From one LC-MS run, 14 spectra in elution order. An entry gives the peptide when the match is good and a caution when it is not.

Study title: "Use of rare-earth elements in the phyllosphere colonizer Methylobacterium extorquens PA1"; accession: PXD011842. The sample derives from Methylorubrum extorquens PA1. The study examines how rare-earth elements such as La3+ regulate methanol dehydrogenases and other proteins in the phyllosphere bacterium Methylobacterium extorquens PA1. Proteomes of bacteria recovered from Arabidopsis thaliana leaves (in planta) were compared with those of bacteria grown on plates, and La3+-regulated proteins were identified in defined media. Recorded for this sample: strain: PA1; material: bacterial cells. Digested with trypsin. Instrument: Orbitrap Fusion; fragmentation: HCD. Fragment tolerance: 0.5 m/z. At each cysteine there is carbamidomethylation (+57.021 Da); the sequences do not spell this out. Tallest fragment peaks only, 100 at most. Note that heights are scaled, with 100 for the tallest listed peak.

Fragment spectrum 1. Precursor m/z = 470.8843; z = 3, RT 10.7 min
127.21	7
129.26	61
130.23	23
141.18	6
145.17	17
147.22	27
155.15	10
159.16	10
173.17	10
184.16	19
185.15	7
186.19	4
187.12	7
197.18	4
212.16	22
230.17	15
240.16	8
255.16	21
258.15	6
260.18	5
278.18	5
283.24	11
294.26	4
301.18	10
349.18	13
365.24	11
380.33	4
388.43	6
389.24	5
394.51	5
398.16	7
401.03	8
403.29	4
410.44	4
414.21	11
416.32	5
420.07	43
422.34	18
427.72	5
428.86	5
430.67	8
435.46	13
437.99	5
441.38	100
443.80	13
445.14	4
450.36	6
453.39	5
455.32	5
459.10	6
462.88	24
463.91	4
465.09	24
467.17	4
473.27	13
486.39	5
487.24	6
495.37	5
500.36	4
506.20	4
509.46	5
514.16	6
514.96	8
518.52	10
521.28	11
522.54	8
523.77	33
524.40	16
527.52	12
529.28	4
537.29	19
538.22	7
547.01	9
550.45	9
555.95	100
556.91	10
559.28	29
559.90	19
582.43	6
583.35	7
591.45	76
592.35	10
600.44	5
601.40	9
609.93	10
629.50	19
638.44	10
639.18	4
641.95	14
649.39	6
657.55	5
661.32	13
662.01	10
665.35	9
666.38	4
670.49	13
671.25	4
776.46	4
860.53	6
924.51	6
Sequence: AGTAGEM(ox)QKGDAMK 70%; alternatively AGTAGEMQKGDAM(ox)K 25%
Same sequence; the site is what is uncertain.
From protein: Lipoprotein (KEC54_19145, A0AAX3WDE1) | Species: Methylorubrum extorquens
Fragment ions under the best match:
129.26 b_2 or y_1-18
147.22 y_1
212.16 b_3-18
230.17 b_3
278.18 y_2
283.24 b_4-18
301.18 b_4
349.18 y_3
462.88 y_8(2+)
487.24 b_6
521.28 y_5
527.52 y_9(2+)
555.95 y_10(2+)
591.45 y_11(2+)
641.95 y_12(2+)
649.39 y_6
670.49 y_13(2+)
924.51 y_8

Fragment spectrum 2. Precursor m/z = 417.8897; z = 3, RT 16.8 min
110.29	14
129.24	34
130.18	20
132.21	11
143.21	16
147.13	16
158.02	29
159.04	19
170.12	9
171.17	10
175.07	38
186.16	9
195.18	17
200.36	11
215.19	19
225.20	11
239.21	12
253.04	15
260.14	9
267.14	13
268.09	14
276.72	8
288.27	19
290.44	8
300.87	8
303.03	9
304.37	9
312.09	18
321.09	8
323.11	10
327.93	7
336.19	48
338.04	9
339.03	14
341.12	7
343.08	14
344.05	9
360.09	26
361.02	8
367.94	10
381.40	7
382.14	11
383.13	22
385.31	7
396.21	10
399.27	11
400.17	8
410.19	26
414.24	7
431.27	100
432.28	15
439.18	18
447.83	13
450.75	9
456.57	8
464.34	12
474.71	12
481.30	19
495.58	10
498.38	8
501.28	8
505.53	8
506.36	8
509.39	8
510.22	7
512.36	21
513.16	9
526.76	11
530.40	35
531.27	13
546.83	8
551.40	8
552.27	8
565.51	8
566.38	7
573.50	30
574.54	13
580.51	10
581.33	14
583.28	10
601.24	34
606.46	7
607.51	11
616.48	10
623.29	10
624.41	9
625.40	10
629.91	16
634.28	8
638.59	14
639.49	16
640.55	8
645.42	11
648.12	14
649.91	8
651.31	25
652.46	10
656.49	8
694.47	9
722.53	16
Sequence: SHNAVAAAVAQGR 99%
Formula: C51H86N20O17 | Bond coverage: 5 of 12 | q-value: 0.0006
Fragment ions:
175.07 y_1
321.09 b_3-18
360.09 y_3
361.02 y_3 isotope
410.19 b_4
414.24 y_4-17
431.27 y_4
432.28 y_4 isotope
530.40 y_5 or b_12-18(2+)
601.24 y_6
634.28 b_7-17
651.31 b_7
652.46 b_7 isotope

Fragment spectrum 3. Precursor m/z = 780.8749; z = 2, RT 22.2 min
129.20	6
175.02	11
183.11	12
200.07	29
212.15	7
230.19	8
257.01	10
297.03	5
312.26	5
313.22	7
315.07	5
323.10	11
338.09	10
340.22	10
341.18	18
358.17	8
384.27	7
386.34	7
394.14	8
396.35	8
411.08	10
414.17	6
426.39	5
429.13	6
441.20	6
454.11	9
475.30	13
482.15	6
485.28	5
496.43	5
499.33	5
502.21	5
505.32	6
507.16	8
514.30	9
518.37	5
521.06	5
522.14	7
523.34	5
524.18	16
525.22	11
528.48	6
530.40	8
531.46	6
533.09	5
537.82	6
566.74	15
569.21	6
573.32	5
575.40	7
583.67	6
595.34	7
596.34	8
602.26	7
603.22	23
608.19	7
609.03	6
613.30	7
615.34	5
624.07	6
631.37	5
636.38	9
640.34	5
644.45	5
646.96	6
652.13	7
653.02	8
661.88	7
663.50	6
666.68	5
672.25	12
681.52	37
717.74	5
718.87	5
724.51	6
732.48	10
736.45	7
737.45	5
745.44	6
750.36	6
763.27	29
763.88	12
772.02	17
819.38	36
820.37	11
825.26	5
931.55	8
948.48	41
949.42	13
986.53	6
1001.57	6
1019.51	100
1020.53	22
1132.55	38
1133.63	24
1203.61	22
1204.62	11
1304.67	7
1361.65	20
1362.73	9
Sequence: AQGTALAESEQHYR 99%
Formula: C65H101N21O24 | Bond coverage: 13 of 13 | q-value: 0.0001
Fragment ions:
175.02 y_1
183.11 b_2-17
200.07 b_2
257.01 b_3
338.09 y_2
340.22 b_4-18
341.18 b_4-17
358.17 b_4
411.08 b_5-18
429.13 b_5
475.30 y_3
514.30 a_6
524.18 b_6-18
566.74 y_9(2+)
595.34 b_7-18
596.34 b_7-17
602.26 y_10(2+)
603.22 y_4
613.30 b_7
653.02 y_11(2+)
681.52 y_12(2+)
732.48 y_5
745.44 y_13(2+)
772.02 parent-18(2+)
819.38 y_6
820.37 y_6 isotope
948.48 y_7
949.42 y_7 isotope
1019.51 y_8
1020.53 y_8 isotope
1132.55 y_9
1133.63 y_9 isotope
1203.61 y_10
1204.62 y_10 isotope
1304.67 y_11
1361.65 y_12
1362.73 y_12 isotope

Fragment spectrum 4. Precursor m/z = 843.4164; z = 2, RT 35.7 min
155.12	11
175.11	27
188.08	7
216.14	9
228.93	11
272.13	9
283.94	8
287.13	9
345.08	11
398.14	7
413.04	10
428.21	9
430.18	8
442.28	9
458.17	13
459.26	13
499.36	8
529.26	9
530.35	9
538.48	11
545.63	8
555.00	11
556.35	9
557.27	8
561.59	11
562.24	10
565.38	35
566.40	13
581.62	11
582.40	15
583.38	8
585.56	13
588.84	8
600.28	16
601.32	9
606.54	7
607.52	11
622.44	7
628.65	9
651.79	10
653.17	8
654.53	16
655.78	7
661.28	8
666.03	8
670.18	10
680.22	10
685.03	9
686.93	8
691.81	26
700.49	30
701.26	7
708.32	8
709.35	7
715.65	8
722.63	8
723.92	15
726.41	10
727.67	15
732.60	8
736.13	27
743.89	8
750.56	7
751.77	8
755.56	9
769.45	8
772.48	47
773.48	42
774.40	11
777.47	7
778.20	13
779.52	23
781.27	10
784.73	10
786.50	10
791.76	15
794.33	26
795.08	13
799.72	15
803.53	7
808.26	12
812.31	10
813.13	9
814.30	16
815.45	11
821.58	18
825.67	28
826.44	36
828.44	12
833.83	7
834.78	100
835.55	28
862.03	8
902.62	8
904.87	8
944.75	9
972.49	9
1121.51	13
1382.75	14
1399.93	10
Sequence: NTAPGSTLTYDYARR 99%
Formula: C72H112N22O25 | Bond coverage: 8 of 14 | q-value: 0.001
Fragment ions:
175.11 y_1
188.08 a_2
216.14 b_2
287.13 b_3
529.26 y_8(2+)
565.38 y_4
566.40 y_4 isotope
651.79 y_11(2+)
680.22 y_5
700.49 y_12(2+)
736.13 y_13(2+)
777.47 y_14-18(2+)
786.50 y_14(2+)
826.44 b_9-17 or y_6-17
834.78 parent-18(2+)
1121.51 b_11

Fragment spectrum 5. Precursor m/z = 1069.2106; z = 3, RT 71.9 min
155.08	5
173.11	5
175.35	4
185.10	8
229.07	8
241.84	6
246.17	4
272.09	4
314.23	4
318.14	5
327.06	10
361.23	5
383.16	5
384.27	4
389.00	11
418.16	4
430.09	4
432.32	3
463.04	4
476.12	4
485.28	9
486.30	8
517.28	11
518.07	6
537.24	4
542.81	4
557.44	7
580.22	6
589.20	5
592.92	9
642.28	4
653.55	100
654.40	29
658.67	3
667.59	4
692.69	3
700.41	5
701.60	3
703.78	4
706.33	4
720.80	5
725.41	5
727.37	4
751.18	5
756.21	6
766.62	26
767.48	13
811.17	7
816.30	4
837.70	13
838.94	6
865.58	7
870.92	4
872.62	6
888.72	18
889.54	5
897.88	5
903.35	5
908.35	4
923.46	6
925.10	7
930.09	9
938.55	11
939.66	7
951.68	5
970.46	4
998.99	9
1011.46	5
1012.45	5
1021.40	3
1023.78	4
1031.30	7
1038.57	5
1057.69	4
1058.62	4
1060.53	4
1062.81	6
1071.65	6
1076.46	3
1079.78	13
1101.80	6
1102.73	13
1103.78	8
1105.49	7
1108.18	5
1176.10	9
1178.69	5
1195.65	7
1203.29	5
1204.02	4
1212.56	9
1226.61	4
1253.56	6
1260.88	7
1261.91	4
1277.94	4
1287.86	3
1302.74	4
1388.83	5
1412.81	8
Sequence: EAAELKTFGTPGVEPGYAGAGTYTALPAPAAAR 90%
Formula: C144H221N37O46 | Bond coverage: 10 of 32 | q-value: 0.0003 | From protein: LapA family protein (KEC54_00695, A0AAX3WHT6) | Species: Methylorubrum extorquens
Fragment ions:
175.35 y_1
246.17 y_2
485.28 y_5
653.55 y_7
654.40 y_7 isotope
766.62 y_8
767.48 y_8 isotope
837.70 y_9
872.62 b_8-18
888.72 y_19(2+)
938.55 y_10 or b_19(2+)
1031.30 y_22(2+)
1079.78 y_23(2+)
1101.80 y_11
1176.10 b_24-18(2+)
1412.81 b_14-18

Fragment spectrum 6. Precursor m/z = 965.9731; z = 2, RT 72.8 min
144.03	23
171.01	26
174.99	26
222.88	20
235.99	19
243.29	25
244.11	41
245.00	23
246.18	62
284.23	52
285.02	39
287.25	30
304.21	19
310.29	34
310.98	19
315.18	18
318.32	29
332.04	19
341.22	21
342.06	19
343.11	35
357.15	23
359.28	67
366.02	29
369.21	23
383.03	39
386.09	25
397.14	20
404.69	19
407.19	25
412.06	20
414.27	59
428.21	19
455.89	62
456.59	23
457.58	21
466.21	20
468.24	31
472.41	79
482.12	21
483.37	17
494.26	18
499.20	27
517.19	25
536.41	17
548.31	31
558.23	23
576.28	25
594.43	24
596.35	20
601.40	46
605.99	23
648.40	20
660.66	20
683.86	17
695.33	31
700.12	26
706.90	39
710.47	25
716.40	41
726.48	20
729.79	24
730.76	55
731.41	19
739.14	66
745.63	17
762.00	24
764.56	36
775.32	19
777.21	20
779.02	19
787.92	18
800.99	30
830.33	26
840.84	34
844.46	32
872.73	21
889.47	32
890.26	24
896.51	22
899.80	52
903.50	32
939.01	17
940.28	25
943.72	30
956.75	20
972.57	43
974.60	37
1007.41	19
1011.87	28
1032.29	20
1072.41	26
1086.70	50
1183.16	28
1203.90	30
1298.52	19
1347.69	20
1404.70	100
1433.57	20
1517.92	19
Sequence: VANELGCTNGWQEIIAR 99%
Formula: C82H131N25O27S | Bond coverage: 11 of 16 | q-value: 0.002 | From protein: Uncharacterized protein (BK022_24780, A0A1S1NZ44) | Species: Methylorubrum extorquens
Fragment ions:
171.01 b_2
246.18 y_2
341.22 y_3-18
359.28 y_3
397.14 b_4-17
414.27 b_4
472.41 y_4
594.43 y_10(2+)
601.40 y_5
716.40 a_7
972.57 y_8
1086.70 y_9
1347.69 y_11
1404.70 y_12
1517.92 y_13

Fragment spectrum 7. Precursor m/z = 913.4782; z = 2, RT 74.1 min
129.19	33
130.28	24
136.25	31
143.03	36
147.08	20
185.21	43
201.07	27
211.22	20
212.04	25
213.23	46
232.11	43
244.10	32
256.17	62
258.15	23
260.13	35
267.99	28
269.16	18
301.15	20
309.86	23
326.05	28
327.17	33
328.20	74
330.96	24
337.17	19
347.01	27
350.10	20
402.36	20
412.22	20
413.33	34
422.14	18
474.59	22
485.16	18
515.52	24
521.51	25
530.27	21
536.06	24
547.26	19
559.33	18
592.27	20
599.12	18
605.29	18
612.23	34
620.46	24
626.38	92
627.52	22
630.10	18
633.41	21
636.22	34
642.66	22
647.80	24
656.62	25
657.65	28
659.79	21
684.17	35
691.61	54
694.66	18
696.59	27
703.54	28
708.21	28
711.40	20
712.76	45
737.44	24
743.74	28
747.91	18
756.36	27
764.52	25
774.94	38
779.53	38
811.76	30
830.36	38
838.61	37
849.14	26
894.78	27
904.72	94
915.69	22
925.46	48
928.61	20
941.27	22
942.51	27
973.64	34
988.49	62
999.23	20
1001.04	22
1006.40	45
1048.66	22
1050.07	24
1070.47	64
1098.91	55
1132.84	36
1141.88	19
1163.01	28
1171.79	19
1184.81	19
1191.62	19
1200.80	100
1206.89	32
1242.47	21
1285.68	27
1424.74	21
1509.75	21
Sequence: ERQPDPDSPFAALAALK 99%
Formula: C81H128N22O26 | Bond coverage: 9 of 16 | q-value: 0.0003 | From protein: Helicase (KEC54_25305, A0AAX3WGI2) | Species: Methylorubrum extorquens
Fragment ions:
129.19 y_1-18
147.08 y_1
258.15 a_2
260.13 y_2
402.36 y_4
515.52 y_5
626.38 b_5
627.52 b_5 isotope
657.65 y_7
838.61 b_7
849.14 y_16(2+)
904.72 parent-18(2+)
925.46 b_8
988.49 y_10
1200.80 y_12
1424.74 b_13

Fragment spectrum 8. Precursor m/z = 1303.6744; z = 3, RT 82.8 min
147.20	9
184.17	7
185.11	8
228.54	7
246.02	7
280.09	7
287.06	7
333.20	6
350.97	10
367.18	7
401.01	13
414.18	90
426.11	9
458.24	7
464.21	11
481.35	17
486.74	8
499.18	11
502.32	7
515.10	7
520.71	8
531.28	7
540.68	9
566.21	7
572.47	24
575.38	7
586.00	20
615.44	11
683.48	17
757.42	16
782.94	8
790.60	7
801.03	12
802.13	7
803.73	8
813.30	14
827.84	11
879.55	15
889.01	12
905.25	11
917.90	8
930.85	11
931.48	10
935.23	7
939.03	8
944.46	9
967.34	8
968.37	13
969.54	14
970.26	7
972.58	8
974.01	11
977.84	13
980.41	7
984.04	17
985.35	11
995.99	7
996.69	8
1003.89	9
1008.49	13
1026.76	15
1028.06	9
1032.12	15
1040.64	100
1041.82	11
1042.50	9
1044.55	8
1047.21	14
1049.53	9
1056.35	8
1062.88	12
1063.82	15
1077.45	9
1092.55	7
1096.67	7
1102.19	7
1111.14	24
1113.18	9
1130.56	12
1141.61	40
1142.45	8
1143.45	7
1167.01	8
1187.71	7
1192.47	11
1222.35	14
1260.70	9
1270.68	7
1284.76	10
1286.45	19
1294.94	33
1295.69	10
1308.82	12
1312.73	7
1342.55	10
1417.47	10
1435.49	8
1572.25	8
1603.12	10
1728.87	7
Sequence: TQGLVVQTREPVTLDGGAEGVLFTGELTPADGQGTPAAR 90%
Formula: C168H274N48O59 | Bond coverage: 9 of 38 | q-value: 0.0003
Fragment ions:
350.97 y_7(2+)
414.18 y_4
481.35 b_5-18
499.18 b_5
572.47 y_6
757.42 y_8
1040.64 y_11
1041.82 y_11 isotope
1102.19 b_22-18(2+)
1111.14 b_22(2+)
1141.61 y_12
1142.45 y_12 isotope
1308.82 b_12
1435.49 b_28(2+)

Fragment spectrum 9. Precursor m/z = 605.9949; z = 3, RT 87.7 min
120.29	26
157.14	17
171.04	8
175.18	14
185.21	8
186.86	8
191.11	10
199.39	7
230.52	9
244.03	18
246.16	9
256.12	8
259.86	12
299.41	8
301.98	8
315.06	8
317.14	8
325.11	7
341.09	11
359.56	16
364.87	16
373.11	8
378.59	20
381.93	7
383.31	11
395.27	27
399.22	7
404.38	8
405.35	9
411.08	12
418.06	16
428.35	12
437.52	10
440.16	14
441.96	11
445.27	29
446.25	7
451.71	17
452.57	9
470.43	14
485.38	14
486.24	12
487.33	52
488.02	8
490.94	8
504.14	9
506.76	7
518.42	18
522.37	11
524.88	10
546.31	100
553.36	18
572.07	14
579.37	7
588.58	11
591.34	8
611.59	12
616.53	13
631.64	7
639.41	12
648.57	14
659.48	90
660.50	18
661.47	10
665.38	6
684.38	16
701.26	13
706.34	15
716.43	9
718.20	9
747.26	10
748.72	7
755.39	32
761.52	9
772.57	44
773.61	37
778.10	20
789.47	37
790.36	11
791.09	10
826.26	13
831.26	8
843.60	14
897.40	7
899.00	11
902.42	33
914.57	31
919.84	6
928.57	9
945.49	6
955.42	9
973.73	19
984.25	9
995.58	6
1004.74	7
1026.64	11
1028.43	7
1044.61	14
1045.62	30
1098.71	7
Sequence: FAAGGQDAALAALITQAAR 99%
Formula: C79H130N24O25 | Bond coverage: 12 of 18 | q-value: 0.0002
Fragment ions:
157.14 y_1-18
175.18 y_1
246.16 y_2
317.14 y_3
395.27 b_9(2+)
404.38 b_5
445.27 y_4
446.25 y_4 isotope
451.71 b_10(2+)
487.33 b_11(2+)
546.31 y_5
579.37 b_13(2+)
659.48 y_6
660.50 y_6 isotope
772.57 y_7
789.47 b_9
790.36 b_9 isotope
843.60 y_8
902.42 b_10
914.57 y_9
1044.61 b_12
1098.71 y_11

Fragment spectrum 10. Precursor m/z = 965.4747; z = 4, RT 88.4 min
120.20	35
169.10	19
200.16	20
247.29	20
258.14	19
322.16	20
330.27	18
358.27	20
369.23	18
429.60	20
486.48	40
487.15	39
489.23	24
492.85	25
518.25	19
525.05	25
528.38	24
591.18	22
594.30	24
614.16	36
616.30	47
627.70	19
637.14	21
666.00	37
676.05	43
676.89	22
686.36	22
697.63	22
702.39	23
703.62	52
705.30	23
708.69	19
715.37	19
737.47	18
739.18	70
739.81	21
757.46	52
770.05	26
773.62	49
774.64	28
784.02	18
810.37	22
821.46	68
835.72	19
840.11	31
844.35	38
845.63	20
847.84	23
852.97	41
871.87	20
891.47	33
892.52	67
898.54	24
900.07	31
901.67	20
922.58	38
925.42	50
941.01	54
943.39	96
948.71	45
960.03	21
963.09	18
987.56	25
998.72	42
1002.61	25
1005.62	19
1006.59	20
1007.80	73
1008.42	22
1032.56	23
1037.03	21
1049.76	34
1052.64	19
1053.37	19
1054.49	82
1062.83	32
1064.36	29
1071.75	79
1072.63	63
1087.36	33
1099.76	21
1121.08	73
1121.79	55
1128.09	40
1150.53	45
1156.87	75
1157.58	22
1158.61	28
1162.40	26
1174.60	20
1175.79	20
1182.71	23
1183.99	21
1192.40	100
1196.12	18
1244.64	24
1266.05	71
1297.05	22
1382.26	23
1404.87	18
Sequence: ASAQEQAASVEEQFAAVQETAATVDEITHSGAQISKR 90%
Formula: C161H260N48O62 | Bond coverage: 12 of 36 | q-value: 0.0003 | From protein: Methyl-accepting chemotaxis protein (KEC54_15885, A0A2N9AQD0) | Species: Methylorubrum extorquens
Fragment ions:
120.20 Imm-F
330.27 a_4
358.27 b_4
487.15 b_5
686.36 b_7
702.39 y_6
757.46 b_8
844.35 b_9 or y_24(3+)
892.52 y_17(2+)
943.39 y_18(2+) or b_10
1007.80 y_19(2+)
1071.75 y_20(2+)
1121.08 y_21(2+)
1156.87 y_22(2+)
1192.40 y_23(2+)
1266.05 y_24(2+)

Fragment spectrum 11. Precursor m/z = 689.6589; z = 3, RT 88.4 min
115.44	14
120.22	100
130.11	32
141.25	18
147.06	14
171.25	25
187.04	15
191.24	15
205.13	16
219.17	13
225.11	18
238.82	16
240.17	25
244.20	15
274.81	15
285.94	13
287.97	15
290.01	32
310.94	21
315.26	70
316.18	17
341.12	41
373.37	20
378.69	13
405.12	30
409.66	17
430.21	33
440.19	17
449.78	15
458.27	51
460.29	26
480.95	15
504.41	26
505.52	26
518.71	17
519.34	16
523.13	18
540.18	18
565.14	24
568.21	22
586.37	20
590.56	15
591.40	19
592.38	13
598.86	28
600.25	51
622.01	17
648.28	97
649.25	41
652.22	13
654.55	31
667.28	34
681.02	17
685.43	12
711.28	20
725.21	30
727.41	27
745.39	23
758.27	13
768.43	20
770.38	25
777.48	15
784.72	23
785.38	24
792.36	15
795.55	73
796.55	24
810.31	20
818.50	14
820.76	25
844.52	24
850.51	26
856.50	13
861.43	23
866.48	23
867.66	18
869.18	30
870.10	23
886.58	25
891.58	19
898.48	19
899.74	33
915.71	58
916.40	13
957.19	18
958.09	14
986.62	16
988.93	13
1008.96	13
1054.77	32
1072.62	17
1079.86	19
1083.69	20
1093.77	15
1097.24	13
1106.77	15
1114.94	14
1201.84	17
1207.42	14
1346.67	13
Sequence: SGGLDPDQVQGFAFGMGIDR 99%
Formula: C89H135N25O30S | Bond coverage: 10 of 19 | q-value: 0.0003 | From protein: Phenylalanine--tRNA ligase alpha subunit (pheS, A0A2N9AUF0) | Species: Methylorubrum extorquens
Fragment ions:
120.22 Imm-F
290.01 y_2
315.26 b_4
430.21 b_5
460.29 y_4
591.40 y_5
600.25 y_11(2+)
648.28 y_6
649.25 y_6 isotope
770.38 b_8
795.55 y_7
796.55 y_7 isotope
866.48 y_8
869.18 b_9

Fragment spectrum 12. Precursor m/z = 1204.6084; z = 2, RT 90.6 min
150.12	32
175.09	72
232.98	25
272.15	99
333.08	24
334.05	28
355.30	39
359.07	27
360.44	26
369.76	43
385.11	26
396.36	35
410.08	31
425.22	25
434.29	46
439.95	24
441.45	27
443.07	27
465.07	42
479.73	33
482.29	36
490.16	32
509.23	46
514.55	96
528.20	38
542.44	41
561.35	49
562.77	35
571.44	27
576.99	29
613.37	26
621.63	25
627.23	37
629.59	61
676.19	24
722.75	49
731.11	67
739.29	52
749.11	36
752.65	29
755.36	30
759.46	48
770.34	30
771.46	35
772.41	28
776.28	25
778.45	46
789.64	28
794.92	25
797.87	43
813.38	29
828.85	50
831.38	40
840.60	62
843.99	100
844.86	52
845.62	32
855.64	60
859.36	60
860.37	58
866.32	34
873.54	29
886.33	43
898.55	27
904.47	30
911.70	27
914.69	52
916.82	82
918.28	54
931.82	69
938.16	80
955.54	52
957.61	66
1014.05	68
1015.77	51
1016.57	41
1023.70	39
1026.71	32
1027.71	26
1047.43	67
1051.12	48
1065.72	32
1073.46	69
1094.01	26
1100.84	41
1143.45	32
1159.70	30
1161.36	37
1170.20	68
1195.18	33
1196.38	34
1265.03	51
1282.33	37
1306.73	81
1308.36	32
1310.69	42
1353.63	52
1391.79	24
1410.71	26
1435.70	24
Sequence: AVTEETGATLEYQVGTMIELPR 99%
Formula: C104H170N26O37S | Bond coverage: 8 of 21 | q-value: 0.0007
Fragment ions:
175.09 y_1
272.15 y_2 or b_3
385.11 y_3
613.37 b_6-18
627.23 y_5
759.46 b_8
859.36 y_7
898.55 y_8-18
1143.45 y_10
1306.73 y_11
1435.70 y_12

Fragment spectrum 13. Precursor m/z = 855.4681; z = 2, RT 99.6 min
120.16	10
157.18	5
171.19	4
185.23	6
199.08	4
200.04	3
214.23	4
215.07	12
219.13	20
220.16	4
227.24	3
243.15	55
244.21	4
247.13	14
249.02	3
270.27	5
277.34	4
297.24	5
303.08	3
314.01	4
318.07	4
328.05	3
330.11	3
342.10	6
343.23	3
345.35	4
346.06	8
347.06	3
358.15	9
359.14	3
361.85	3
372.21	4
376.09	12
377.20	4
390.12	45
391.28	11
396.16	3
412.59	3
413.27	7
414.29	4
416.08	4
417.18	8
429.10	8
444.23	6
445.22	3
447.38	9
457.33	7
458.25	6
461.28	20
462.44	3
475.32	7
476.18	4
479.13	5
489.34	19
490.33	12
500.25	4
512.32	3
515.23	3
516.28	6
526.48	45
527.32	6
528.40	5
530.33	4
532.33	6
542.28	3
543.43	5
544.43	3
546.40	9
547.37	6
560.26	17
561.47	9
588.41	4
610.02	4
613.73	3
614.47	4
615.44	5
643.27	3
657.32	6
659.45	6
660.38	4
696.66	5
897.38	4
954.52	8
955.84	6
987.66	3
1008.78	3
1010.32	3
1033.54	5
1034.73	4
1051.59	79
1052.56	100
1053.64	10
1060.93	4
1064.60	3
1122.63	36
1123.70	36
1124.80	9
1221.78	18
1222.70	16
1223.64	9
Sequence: LEFVVAPPTVFTFSR 99%
Formula: C83H124N18O21 | Bond coverage: 6 of 14 | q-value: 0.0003
Fragment ions:
120.16 Imm-F
157.18 y_1-18
215.07 a_2
243.15 b_2
372.21 b_3-18
390.12 b_3
461.28 a_4
489.34 b_4
526.48 y_9(2+)
560.26 a_5
588.41 b_5
657.32 y_5
659.45 b_6
1033.54 y_9-18
1051.59 y_9
1053.64 b_10
1122.63 y_10
1221.78 y_11
1222.70 y_11 isotope

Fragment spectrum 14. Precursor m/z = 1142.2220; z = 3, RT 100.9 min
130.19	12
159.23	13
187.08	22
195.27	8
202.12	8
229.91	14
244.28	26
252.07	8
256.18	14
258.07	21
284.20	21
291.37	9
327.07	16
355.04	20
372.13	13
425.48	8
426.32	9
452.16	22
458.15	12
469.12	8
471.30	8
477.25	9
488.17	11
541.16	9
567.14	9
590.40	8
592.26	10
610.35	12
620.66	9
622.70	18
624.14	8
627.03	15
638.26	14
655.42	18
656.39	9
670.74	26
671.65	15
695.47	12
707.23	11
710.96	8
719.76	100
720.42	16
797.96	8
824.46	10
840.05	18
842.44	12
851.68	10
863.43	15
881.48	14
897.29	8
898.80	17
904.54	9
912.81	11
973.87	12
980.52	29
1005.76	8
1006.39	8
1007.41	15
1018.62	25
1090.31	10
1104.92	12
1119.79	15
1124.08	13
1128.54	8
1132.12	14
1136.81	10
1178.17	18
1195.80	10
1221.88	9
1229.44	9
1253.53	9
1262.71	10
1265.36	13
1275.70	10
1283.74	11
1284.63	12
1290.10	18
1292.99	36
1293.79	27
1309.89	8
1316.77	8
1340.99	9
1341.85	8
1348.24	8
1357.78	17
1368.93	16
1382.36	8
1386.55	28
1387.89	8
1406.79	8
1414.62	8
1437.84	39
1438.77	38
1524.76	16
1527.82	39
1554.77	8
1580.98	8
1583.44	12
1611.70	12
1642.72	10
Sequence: AADNPWGEGATTLEWTLSSPPPFHQFETLPK 99%
Formula: C158H226N38O48 | Bond coverage: 13 of 30 | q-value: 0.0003 | From protein: Cytochrome c oxidase subunit 1 (Mchl_3586, B7KVJ8) | Species: Methylorubrum extorquens
Fragment ions:
159.23 Imm-W
229.91 y_4(2+)
244.28 y_2
258.07 b_3
372.13 b_4
469.12 b_5
622.70 y_10(2+)
638.26 b_6-17
655.42 b_6
656.39 b_6 isotope
719.76 y_12(2+)
824.46 b_8-17
863.43 y_15(2+)
881.48 b_9-17
1128.54 y_9-18
1178.17 y_20(2+)
1284.63 b_13
1292.99 y_23(2+)
1348.24 y_24-18(2+)
1437.84 y_12
1438.77 y_12 isotope
1524.76 y_13